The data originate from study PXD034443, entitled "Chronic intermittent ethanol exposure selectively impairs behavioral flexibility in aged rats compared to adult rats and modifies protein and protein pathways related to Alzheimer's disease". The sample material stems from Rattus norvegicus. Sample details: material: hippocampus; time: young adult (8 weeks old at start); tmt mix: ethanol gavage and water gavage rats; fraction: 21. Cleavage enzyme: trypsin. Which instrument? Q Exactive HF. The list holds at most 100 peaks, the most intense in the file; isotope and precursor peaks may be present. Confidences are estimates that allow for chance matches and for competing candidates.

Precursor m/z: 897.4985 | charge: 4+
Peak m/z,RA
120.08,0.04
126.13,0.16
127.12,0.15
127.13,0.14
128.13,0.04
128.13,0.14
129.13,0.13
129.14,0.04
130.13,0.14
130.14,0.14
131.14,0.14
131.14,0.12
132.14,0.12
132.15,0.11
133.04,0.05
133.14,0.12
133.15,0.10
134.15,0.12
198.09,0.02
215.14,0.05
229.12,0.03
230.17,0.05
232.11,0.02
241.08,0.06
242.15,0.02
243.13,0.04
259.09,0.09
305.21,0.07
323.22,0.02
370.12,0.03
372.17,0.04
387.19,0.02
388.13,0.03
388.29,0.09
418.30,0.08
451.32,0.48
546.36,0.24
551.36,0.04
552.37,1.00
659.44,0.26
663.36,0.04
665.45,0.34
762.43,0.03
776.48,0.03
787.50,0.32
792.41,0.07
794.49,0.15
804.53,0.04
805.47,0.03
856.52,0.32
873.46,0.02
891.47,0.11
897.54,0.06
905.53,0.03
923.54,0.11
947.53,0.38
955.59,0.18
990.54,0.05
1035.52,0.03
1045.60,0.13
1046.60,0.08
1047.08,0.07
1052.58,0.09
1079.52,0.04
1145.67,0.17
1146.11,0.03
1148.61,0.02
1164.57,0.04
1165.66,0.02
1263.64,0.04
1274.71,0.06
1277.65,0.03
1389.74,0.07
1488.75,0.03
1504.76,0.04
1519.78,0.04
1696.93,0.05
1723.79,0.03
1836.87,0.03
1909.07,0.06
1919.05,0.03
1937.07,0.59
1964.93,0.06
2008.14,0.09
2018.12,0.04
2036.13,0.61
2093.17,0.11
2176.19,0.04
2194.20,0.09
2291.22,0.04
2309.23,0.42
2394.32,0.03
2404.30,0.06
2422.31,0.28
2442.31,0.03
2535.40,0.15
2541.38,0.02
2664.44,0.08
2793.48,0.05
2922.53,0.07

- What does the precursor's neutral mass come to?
  Mass (neutral) 3585.965 Da, computed as (m/z − 1.00728) × 4.

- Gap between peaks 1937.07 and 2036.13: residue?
  The distance between the peaks is 99.06, which fits the residue mass of valine (V), 99.07.

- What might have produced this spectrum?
  (tmtpro)-LQIQC(cam)VVEDDK(tmtpro)VGTDLLEEEITK(tmtpro) - confident, 99%

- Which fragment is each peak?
  126.13 (reporter ion), 127.12 (reporter ion), 127.13 (reporter ion), 128.13 (reporter ion), 128.13 (reporter ion), 129.13 (reporter ion), 129.14 (reporter ion), 130.13 (reporter ion), 130.14 (reporter ion), 131.14 (reporter ion), 131.14 (reporter ion), 132.14 (reporter ion), 132.15 (reporter ion), 133.04 (C(cam) immonium), 133.14 (reporter ion), 133.15 (reporter ion), 134.15 (reporter ion), 215.14 (int. IT), 229.12 (int. VE), 241.08 (int. EE-H2O), 242.15 (int. QI), 243.13 (int. LE), 259.09 (int. EE), 305.21 (whole tag), 370.12 (int. EEE-H2O), 387.19 (int. GTDL), 388.13 (int. EEE), 418.30 (b1), 451.32 (y1), 546.36 (b2), 552.37 (y2), 659.44 (b3), 663.36 (int. DDK(tmtpro)), 665.45 (y3), 762.43 (int. DDK(tmtpro)V), 776.48 (y4-H2O), 787.50 (b4), 792.41 (int. EDDK(tmtpro)), 794.49 (y4), 905.53 (y5-H2O), 923.54 (y5), 947.53 (b5), 1047.08 (b13²⁺), 1052.58 (y6), 1145.67 (b7), 1146.11 (b15-H2O²⁺), 1165.66 (y7), 1274.71 (b8), 1389.74 (b9), 1504.76 (b10), 1909.07 (a11), 1919.05 (b11-H2O), 1937.07 (b11), 2008.14 (a12), 2018.12 (b12-H2O), 2036.13 (b12), 2093.17 (b13), 2176.19 (b14-H2O), 2194.20 (b14), 2291.22 (b15-H2O), 2309.23 (b15), 2394.32 (a16), 2404.30 (b16-H2O), 2422.31 (b16), 2442.31 (y16), 2535.40 (b17), 2541.38 (y17), 2664.44 (b18), 2793.48 (b19), 2922.53 (b20)

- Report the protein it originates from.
  Elongation factor 1-delta (Eef1d, Q68FR9), residues 243 to 265 (not unique: other genes encoding it, 2).

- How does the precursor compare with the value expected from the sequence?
  Calculated m/z: 897.4981; error: +0.4 ppm.

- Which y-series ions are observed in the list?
  y1, y2, y3, y4, y5, y6, y7, y16 and y17.